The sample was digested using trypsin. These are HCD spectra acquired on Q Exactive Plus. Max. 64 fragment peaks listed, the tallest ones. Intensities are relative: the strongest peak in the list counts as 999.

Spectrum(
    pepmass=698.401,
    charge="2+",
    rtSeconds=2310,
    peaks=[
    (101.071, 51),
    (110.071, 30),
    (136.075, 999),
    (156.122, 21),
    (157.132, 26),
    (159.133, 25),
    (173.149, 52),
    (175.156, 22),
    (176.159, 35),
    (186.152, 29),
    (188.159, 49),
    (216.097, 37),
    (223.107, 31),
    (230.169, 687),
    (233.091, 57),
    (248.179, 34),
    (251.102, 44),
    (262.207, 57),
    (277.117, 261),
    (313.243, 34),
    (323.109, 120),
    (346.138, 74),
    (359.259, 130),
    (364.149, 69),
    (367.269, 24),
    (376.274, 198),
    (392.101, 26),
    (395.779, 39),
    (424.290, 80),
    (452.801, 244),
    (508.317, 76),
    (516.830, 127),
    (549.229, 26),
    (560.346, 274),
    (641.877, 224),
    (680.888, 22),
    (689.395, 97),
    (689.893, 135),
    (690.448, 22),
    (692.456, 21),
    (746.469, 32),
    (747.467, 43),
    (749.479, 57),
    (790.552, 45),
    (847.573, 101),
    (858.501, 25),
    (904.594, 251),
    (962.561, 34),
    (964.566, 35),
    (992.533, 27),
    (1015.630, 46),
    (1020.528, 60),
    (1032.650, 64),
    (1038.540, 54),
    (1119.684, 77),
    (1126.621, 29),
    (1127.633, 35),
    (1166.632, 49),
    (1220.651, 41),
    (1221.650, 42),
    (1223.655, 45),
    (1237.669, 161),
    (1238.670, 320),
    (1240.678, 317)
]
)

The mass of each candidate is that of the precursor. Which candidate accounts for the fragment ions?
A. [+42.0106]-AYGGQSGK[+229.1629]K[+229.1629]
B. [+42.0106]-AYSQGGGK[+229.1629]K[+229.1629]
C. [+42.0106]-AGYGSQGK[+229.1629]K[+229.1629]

The peptide is [+42.0106]-AYSQGGGK[+229.1629]K[+229.1629] (B). b and y ion matches: 7 for A, 15 for B and 4 for C.

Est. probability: 0.99
Peak identities:
ion	m/z
Y immonium	136.075
intact tag	230.169
y(7)++	560.346
b(2)	277.117
y(5)	904.594
y(5)++	452.801
y(8)++	641.877
y(1)	376.274
precursor-NH3++	689.893
y(6)++	516.830
y(4)	847.573
precursor-H2O++	689.395
y(4)++	424.290
y(7)	1119.684
y(6)-NH3++	508.317
b(3)-H2O	346.138
b(3)	364.149
y(6)	1032.650
b(8)	1020.528
internal YS-H2O	233.091
Q immonium	101.071
y(6)-NH3	1015.630
y(3)	790.552
internal YS	251.102
internal SQ	216.097
internal YS-CO	223.107
a(8)	992.533
b(5)	549.229